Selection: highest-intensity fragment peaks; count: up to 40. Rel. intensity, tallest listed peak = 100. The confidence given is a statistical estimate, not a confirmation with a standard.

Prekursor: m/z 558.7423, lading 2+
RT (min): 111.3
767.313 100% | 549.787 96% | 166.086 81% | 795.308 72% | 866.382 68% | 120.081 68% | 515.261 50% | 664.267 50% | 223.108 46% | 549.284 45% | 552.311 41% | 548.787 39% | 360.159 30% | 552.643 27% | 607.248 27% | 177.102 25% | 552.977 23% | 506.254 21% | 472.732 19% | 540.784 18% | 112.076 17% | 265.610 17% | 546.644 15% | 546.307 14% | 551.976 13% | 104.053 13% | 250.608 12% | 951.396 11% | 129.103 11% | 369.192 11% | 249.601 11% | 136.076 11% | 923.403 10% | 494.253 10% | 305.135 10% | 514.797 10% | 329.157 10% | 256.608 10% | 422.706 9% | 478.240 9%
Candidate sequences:
1. GDRYDGMVGF - almost certain
Chemical formula: C48H69N13O16S; Theoretical neutral mass: 1115.4706 Da; Precursor error: -0.5 ppm; Backbone bonds with an ion: 6 of 9; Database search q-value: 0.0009; Protein's organism: Homo sapiens; Neutral mass: 1115.470 Da
Interpreted peaks: 767.313 a7, 166.086 y1, 795.308 b7, 120.081 imm(F), 664.267 b6, 223.108 y2, 607.248 b5, 104.053 imm(M), 951.396 b9, 136.076 imm(Y), 923.403 a9, 329.157 b3

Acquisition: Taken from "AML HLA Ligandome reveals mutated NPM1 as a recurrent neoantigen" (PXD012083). Organism(s): Homo sapiens. Experimental condition: material: peripheral blood mononuclear cells; clinical group: acute myeloid leukemia; extract: HLA-bound peptides (immunoprecipitation). Take into account that no protease digestion was applied to these peptides. The fragmentation method was HCD.